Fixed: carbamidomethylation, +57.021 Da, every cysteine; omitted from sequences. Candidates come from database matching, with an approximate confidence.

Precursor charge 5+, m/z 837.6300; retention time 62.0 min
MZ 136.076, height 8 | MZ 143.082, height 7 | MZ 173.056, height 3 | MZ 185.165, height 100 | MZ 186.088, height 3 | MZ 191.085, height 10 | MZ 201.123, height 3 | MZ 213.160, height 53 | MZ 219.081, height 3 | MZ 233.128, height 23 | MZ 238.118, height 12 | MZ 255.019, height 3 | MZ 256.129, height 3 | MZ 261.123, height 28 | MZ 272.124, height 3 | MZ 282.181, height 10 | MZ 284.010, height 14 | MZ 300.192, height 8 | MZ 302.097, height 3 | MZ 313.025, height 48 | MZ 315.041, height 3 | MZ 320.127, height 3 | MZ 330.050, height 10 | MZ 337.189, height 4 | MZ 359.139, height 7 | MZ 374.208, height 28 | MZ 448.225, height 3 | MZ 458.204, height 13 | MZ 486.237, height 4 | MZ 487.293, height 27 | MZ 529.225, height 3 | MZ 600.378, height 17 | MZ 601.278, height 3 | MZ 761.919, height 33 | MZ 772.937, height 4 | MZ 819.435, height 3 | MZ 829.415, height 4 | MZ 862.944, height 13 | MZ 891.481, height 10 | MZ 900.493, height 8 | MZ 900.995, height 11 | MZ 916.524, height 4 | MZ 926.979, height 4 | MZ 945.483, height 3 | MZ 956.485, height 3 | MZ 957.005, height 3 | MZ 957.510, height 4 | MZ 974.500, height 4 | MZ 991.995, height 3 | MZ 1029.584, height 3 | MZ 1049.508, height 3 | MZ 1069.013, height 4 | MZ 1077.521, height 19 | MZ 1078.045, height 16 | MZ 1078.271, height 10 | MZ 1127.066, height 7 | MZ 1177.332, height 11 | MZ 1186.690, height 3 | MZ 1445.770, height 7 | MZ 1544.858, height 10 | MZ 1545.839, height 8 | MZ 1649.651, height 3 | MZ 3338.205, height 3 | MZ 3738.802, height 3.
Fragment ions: y13^2 = 761.92; y14^2 = 819.44; y15^2 = 862.94; y16^2 = 926.98; y19^2 = 1077.52; y20^2 = 1127.07; b2 = 261.12; b3 = 374.21; b4 = 487.29; b5 = 600.38; b8 = 916.52; b9 = 1029.58; b12 = 1445.77; b13 = 1544.86; b13^2 = 772.94; b16^2 = 900.49; y5-H2O^2 = 300.19; y19-NH3^2 = 1069.01; b16-H2O^2 = 891.48; b17-H2O^2 = 957.01; b17-NH3^2 = 957.51; a2 = 233.13; internal GPT-H2O = 238.12; internal GPT = 256.13; internal VGD = 272.12; internal GDE = 302.10; internal PTMVG = 486.24; Y immonium = 136.08; b16^2 M+1 = 901.00
Top candidate: PYLLISTQIRMEVGPTMVGDEQSDPELMQHLGASKRR via the M+1 peak (very likely)
Modifications: none | Formula: C179H296N52O57S3 | Monoisotopic mass: 4182.1024 Da | Protein match: GTP cyclohydrolase 1 feedback regulatory protein (GCHFR, P30047) | Location: 2-38 | Taxon: Homo sapiens | Measured neutral mass: 4183.114 Da (M+1 peak) | Residues whose order the peaks leave open: P1-Y2, S6-Q8, R10-E12, G14-T16, G19-E21, P25-R37

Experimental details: The analysed material came from Homo sapiens. Digest: trypsin. Fragmentation was done with HCD.